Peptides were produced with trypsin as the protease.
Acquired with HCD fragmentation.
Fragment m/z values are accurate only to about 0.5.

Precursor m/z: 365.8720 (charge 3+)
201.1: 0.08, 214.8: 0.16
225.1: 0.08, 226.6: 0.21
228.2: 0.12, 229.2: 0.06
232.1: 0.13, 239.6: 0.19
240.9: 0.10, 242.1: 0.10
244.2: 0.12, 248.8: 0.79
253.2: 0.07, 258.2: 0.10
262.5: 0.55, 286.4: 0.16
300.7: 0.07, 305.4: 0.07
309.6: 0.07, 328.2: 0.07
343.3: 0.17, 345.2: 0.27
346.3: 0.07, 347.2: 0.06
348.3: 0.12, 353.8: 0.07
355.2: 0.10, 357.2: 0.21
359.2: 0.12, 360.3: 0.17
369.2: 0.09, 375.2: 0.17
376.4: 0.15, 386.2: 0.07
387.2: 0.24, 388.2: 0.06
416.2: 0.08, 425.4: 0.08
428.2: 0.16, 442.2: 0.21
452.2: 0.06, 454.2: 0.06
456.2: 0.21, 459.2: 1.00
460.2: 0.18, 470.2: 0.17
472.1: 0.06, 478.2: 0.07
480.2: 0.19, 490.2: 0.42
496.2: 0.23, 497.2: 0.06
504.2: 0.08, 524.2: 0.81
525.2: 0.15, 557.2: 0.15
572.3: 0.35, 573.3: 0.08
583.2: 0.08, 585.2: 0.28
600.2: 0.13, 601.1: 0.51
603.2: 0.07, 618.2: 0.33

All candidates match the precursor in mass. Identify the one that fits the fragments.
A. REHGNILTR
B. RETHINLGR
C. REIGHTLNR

Answer: B
b and y ions with a match: 5 for A, 11 for B and 6 for C.

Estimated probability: 99%
Assignments: 232.1 (y2) | 258.2 (a2) | 262.5 (b4 2+) | 328.2 (y3-NH3) | 345.2 (y3) | 355.2 (y6 2+) | 359.2 (a3) | 369.2 (b3-H2O) | 387.2 (b3) | 388.2 (b3 isotope) | 459.2 (y4) | 460.2 (y4 isotope) | 470.2 (y8 2+) | 524.2 (b4) | 525.2 (b4 isotope) | 572.3 (y5) | 573.3 (y5 isotope)